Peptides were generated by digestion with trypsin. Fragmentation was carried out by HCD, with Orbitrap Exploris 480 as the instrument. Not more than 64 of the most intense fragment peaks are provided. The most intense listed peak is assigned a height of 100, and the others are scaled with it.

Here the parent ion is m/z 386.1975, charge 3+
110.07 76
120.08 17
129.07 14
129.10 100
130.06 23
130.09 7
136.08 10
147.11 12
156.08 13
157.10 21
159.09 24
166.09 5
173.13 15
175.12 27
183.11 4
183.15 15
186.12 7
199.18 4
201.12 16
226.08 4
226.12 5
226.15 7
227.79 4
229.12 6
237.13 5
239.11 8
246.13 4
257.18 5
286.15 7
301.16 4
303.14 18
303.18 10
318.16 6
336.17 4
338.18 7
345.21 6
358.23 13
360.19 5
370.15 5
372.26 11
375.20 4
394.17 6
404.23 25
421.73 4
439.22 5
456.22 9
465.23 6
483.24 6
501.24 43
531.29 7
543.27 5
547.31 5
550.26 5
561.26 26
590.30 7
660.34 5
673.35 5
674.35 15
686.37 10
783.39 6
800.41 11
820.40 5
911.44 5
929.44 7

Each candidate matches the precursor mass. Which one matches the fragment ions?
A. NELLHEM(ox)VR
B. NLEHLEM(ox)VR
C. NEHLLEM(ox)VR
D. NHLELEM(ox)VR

Answer: B (NLEHLEM(ox)VR).

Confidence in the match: 0.95
Explained peaks:
- immonium H, 110.07
- y1, 175.12
- y6, 800.41
- y7-H2O^2, 456.22
- y7, 929.44
- y6-NH3, 783.39
- y7^2, 465.23
- y7-H2O, 911.44
- y4, 550.26